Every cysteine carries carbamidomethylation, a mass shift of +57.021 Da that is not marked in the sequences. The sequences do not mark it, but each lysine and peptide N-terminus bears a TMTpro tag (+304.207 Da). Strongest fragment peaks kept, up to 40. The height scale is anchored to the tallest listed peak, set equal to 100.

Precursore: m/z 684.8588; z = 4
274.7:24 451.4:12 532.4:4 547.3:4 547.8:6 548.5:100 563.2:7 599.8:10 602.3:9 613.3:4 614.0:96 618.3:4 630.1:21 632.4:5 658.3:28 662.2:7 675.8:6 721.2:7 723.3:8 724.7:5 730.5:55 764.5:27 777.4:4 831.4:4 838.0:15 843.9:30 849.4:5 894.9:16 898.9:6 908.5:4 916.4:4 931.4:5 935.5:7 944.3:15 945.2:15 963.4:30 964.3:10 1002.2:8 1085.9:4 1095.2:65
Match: HWLDSPWPGFFNVDGEPK (confidence 0.99)
Molecular formula: C118[13C]14H184N26[15N]4O33
Monoisotopic mass: 2735.3993 Da
Intensity explained: 58%
Backbone bonds with an ion: 8 of 17
Taxon: Mus musculus
Precursor neutral mass: 2735.406 Da
Interpreted peaks:
y2++: 274.7
y1: 451.4
y2: 548.5
b7++: 614.0
b3-H2O: 723.3
b10++: 764.5
y5-H2O: 831.4
b11++: 838.0
b12++: 894.9
y6-NH3: 931.4
b13-H2O++: 935.5
b13++: 944.3
b14++: 1002.2
b16++: 1095.2

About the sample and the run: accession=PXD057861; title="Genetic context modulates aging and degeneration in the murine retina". Source species: Mus musculus. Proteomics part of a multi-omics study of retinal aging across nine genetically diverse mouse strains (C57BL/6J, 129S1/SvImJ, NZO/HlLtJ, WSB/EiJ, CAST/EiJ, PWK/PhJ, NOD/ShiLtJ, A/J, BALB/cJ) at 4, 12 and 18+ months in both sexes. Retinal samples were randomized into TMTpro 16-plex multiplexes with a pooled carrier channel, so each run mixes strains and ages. Experimental condition: material: retina; mixed conditions: nine mouse strains at 4, 12 and 18 months, both sexes, plus pooled carrier channel. Enzymatic digestion was performed using trypsin. Peptides were fragmented with CID and the spectra were recorded on Orbitrap Eclipse. Expect fragment mass errors of up to 0.5 m/z.